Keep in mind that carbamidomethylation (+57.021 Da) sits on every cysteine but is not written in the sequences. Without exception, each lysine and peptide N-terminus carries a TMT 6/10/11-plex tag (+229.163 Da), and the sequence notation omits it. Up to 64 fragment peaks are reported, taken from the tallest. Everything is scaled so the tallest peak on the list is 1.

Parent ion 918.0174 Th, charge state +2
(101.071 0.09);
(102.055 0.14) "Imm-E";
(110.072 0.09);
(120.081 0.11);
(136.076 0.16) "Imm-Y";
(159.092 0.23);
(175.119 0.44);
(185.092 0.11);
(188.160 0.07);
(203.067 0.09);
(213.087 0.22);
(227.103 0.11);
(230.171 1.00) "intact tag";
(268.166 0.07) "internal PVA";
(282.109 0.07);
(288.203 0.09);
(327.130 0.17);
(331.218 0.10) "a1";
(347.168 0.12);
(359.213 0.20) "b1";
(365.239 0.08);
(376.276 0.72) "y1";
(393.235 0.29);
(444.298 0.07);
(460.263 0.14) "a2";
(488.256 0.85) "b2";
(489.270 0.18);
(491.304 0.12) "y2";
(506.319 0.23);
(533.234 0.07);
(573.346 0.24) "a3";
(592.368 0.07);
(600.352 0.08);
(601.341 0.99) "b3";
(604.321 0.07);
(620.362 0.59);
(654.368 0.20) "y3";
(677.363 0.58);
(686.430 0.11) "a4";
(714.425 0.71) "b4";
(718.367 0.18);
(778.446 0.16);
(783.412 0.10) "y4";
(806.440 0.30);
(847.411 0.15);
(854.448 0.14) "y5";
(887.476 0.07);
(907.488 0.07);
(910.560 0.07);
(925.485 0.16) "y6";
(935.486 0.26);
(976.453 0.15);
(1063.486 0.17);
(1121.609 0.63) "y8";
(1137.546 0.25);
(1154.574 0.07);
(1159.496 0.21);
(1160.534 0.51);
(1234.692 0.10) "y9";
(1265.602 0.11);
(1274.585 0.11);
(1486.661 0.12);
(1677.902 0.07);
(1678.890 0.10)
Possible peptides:
1. EEIIPVAAEYDK [almost certain]
PTMs: only the fixed ones
Chemical formula: C78[13C]8H137N15[15N]2O26
Matched intensity: 48%
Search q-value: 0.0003
From protein: Medium-chain specific acyl-CoA dehydrogenase, mitochondrial (ACADM, P11310)
Measured neutral mass: 1834.020 Da

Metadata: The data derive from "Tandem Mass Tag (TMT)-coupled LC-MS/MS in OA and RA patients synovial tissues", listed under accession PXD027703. Derived from Homo sapiens. Sample details: run type: fraction series; material: synovial tissue; mixed groups: rheumatoid arthritis pools and osteoarthritis pools; extract: high pH reversed-phase peptide fraction. Digestion: trypsin. Note that the data were acquired on Q Exactive with HCD fragmentation.